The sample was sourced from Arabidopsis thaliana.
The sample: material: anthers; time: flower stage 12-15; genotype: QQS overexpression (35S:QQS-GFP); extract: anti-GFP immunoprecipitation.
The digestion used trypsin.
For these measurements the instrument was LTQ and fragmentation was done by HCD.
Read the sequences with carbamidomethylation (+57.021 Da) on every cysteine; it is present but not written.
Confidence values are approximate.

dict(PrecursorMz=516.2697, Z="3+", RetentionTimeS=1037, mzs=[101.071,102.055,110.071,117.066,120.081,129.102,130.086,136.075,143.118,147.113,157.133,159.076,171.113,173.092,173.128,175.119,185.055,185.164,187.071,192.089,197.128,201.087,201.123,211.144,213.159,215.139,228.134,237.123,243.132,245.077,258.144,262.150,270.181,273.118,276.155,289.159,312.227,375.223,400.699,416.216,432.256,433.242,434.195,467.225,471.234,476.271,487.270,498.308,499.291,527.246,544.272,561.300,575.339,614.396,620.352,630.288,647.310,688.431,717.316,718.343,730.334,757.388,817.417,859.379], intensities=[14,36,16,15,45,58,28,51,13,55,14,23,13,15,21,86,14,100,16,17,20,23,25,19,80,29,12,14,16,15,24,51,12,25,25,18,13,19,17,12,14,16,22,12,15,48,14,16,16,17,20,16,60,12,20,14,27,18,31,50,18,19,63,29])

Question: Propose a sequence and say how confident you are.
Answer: KTDAQADEIVTVEK (99%)

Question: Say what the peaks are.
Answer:
575.339	y5
129.102	y1-H2O
147.113	y1
476.271	y4
102.055	Imm-E
859.379	b8
130.086	y1-NH3
276.155	y2
258.144	y2-H2O
544.272	b5
375.223	y3
730.334	b7
527.246	b5-NH3
173.092	b3++
101.071	Imm-Q
416.216	b4